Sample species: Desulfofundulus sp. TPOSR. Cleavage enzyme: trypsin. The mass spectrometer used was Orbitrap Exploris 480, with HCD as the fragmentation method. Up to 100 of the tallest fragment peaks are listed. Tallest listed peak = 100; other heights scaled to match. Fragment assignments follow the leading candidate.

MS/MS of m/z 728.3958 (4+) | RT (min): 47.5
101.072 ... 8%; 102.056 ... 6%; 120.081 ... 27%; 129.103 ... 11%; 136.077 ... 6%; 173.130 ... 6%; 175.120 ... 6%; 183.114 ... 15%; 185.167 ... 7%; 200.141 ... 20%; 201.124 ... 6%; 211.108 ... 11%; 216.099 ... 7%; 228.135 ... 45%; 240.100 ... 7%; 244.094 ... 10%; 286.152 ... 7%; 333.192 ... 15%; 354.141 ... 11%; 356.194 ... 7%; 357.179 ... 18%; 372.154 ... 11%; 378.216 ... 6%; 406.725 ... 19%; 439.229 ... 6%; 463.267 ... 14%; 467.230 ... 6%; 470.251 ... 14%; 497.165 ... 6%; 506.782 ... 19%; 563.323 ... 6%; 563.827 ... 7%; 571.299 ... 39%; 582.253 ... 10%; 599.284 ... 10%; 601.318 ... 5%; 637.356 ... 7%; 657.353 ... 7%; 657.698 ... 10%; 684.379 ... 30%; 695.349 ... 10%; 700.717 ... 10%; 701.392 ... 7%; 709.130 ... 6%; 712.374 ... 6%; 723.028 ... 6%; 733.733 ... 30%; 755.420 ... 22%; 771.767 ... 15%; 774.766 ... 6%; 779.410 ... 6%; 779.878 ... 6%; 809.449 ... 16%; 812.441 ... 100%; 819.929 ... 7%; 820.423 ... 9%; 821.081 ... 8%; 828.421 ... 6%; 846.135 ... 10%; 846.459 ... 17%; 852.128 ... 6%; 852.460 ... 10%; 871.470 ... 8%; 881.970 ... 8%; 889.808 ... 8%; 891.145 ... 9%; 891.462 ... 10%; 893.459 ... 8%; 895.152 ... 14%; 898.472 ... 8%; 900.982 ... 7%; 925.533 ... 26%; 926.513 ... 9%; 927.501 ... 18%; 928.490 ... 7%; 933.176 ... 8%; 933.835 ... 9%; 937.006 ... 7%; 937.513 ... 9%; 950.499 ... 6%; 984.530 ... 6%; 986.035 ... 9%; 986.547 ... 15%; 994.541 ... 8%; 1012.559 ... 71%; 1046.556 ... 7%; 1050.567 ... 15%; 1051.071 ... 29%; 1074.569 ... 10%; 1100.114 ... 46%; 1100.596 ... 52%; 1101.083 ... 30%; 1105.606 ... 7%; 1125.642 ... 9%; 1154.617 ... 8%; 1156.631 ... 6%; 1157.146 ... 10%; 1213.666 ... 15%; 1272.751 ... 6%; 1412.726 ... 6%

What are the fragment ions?
175.120 (y1); 333.192 (y3); 470.251 (y4); 571.299 (y5); 286.152 (y5(2+)); 684.379 (y6); 755.420 (y7); 378.216 (y7(2+)); 812.441 (y8); 406.725 (y8(2+)); 925.533 (y9); 463.267 (y9(2+)); 1012.559 (y10); 506.782 (y10(2+)); 1125.642 (y11); 563.323 (y11(2+)); 900.982 (y17(2+)); 986.035 (y19(2+)); 657.698 (y19(3+)); 1050.567 (y20(2+)); 700.717 (y20(3+)); 1100.114 (y21(2+)); 733.733 (y21(3+)); 1156.631 (y22(2+)); 1213.666 (y23(2+)); 809.449 (y23(3+)); 852.128 (y24(3+)); 895.152 (y25(3+)); 933.176 (y26(3+)); 228.135 (b2); 357.179 (b3); 599.284 (b5); 712.374 (b6); 819.929 (b15(2+)); 893.459 (b16(2+)); 994.541 (y10-H2O); 927.501 (y18-H2O(2+)); 211.108 (b2-NH3); 467.230 (b4-H2O); 582.253 (b5-NH3); 695.349 (b6-NH3); 984.530 (b18-H2O(2+)); 200.141 (a2); 173.130 (int. IS-CO); 183.114 (int. IS-H2O); 201.124 (int. IS); 216.099 (int. NE-CO); 244.094 (int. NE); 354.141 (int. NEQ-H2O); 356.194 (int. QNI); 372.154 (int. NEQ); 439.229 (int. LTHS); 101.072 (immonium Q); 102.056 (immonium E); 120.081 (immonium F); 563.827 (y11(2+) M+1); 820.423 (b15(2+) M+1); 852.460 (y24(3+) M+1); 1051.071 (y20(2+) M+1)

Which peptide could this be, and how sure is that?
1) INEQNIVEVARTGVDFISLGALTHSAR | high